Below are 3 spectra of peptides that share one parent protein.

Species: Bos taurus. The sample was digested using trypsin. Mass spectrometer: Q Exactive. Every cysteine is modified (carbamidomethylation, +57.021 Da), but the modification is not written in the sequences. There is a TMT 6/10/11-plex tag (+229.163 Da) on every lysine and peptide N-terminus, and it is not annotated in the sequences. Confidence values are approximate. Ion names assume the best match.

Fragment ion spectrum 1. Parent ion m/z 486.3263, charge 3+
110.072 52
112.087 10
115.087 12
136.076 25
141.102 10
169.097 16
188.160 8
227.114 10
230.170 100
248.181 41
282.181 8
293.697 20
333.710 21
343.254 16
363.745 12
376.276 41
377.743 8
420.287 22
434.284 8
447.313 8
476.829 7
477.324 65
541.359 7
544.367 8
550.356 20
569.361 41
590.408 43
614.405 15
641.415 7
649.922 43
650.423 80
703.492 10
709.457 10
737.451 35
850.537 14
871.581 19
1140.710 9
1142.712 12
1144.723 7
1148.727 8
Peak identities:
- 376.276: y1 +K
- 477.324: y2 +T
- 590.408: y3 +I
- 703.492: y4 +I
- 871.581: y6 +PA
- 343.254: b1 +L
- 293.697: b3²⁺ +SR
- 377.743: b5²⁺ +PA
- 434.284: b6²⁺ +I
- 569.361: b3-NH3
- 333.710: b4-NH3²⁺
- 737.451: b5-NH3
- 850.537: b6-NH3
- 282.181: int PAI
- 112.087: R-NH3 immonium
- 230.170: whole tag
Top candidate: LSRPAIITK [confident]

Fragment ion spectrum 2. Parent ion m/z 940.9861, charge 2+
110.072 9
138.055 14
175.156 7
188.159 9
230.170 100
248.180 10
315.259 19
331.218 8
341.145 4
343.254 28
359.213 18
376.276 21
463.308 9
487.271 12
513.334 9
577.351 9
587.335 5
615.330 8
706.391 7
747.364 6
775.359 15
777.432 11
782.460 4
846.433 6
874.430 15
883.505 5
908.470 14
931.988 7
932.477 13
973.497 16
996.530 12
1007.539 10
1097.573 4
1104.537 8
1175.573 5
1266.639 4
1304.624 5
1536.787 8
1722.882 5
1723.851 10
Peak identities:
- 376.276: y1 +K
- 463.308: y2 +S
- 577.351: y3 +N
- 706.391: y4 +E
- 777.432: y5 +A
- 908.470: y6 +M
- 1007.539: y7 +V
- 1266.639: y9 +CV
- 359.213: b1 +E
- 487.271: b2 +Q
- 615.330: b3 +Q
- 775.359: b4 +C
- 874.430: b5 +V
- 973.497: b6 +V
- 1104.537: b7 +M
- 1175.573: b8 +A
- 1304.624: b9 +E
- 331.218: a1
- 587.335: a3
- 747.364: a4
- 846.433: a5
- 931.988: prec-H2O²⁺
- 932.477: prec-NH3²⁺
- 230.170: whole tag
Top candidate: EQQCVVMAENSK [confident]
Another precursor seems to contribute: LPENVTPEEQHK, 2+, precursor 940.02. Ions: y2 513.334, b5 782.460, b6 883.505, y6 996.530, y7 1097.573, y11 1536.787

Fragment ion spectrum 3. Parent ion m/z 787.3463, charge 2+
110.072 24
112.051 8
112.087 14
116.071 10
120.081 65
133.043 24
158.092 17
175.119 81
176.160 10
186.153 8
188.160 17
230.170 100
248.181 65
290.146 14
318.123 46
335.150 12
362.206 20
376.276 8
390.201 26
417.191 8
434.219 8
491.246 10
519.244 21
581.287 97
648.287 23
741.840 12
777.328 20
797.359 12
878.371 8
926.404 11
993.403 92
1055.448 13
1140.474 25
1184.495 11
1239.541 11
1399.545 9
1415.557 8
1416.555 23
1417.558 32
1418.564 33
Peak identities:
- 175.119: y1 +R
- 335.150: y2 +C
- 434.219: y3 +V
- 581.287: y4 +F
- 797.359: y6 +TD
- 926.404: y7 +E
- 1055.448: y8 +E
- 1184.495: y9 +E
- 390.201: b1 +C
- 519.244: b2 +E
- 648.287: b3 +E
- 777.328: b4 +E
- 878.371: b5 +T
- 993.403: b6 +D
- 1140.474: b7 +F
- 1239.541: b8 +V
- 158.092: y1-NH3
- 318.123: y2-NH3
- 417.191: y3-NH3
- 362.206: a1
- 491.246: a2
- 112.087: R-NH3 immonium
- 120.081: F immonium
- 133.043: C(cam) immonium
- 230.170: whole tag
Top candidate: CEEETDFVCR [confident]

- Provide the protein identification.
  Plasminogen (PLG, P06868).

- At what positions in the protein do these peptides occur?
  CEEETDFVCR (60-69), EQQCVVMAENSK (77-88), LSRPAIITK (673-681).

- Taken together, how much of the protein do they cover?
  31 of 812 residues; coverage 4%.